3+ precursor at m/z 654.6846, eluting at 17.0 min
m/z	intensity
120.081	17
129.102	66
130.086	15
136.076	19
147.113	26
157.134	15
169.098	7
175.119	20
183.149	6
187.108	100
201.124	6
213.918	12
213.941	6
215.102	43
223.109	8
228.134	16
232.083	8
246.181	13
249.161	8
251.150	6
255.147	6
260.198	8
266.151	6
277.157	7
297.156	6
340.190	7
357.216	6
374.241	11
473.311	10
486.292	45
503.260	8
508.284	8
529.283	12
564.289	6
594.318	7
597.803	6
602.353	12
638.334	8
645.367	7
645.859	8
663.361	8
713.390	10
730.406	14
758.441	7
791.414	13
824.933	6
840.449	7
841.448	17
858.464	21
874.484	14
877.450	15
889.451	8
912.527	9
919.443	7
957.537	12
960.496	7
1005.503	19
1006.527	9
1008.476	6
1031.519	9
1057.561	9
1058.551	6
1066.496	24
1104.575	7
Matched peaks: y1 = 147.113, y2 = 246.181, y3 = 374.241, y4 = 473.311, y5 = 602.353, y6 = 730.406, y7 = 858.464, y8 = 957.537, y14++ = 824.933, y15++ = 874.484, b2 = 215.102, b8 = 877.450, b9 = 1005.503, b9++ = 503.260, b10 = 1104.575, y1-H2O = 129.102, y1-NH3 = 130.086, y3-NH3 = 357.216, y6-NH3 = 713.390, y7-H2O = 840.449, y7-NH3 = 841.448, a2 = 187.108, internal VQ = 228.134, internal HL = 251.150
Top candidate: DVVQGHLQQVQQEVQVK (99%)
Formula: C84H140N26O28
Theoretical neutral mass: 1961.0330 Da
Precursor mass error: -0.5 ppm
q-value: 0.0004
Source protein: Microtubule-actin cross-linking factor 1, isoforms 1/2/3/4 (Macf1, Q9QXZ0)
Protein's organism: Mus musculus
Neutral mass: 1961.032 Da
Order not fixed by the main ion series: D1-V2, Q4-Q8

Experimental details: Organism of origin: Mus musculus. Sample details: material: bone marrow-derived macrophages; genotype: Asc knockout; treatment: LPS plus ATP; dose: LPS 500 ng/mL, ATP 5 mM; extract: anti-ASC immunoprecipitation. Peptides were generated by digestion with trypsin. These are HCD spectra acquired on Q Exactive HF.